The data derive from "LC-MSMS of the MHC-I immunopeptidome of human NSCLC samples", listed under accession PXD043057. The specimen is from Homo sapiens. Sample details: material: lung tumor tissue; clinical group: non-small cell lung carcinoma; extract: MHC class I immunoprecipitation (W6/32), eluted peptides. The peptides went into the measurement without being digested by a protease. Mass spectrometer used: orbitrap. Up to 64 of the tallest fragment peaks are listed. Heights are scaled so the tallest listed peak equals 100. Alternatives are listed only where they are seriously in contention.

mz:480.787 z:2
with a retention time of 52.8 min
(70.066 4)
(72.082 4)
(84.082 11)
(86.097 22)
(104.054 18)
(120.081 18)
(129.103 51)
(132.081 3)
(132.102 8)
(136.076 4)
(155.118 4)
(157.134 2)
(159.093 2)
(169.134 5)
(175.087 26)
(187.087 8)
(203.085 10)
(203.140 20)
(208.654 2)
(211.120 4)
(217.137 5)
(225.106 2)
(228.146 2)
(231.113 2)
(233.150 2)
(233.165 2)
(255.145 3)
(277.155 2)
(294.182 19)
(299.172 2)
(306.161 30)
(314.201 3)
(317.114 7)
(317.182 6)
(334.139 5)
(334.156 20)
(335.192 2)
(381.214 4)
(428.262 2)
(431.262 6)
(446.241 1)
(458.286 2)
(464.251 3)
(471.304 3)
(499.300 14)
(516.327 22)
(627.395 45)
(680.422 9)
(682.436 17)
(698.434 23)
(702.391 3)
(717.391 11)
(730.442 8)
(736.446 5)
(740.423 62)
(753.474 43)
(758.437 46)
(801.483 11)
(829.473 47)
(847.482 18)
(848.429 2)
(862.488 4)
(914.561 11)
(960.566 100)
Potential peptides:
1) ARLSAKMAL | near certain
PTMs: none
Chemical formula: C41H77N13O11S
Explained intensity: 49%
Bonds covered: 6 of 8
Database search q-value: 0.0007
Residues the ladder does not order: A1-R2, L3-S4
Fragment assignments: 84.08 = imm. K-NH3 | 86.10 = imm. L/I | 104.05 = imm. M | 132.10 = y_1 | 203.14 = y_2 | 211.12 = b_2-NH3 | 228.15 = b_2 | 314.20 = b_6^2 | 428.26 = b_4 | 471.30 = a_5 | 499.30 = b_5 | 627.40 = b_6 | 730.44 = a_7 | 740.42 = b_7-H2O | 758.44 = b_7 | 801.48 = a_8 | 829.47 = b_8 | 960.57 = p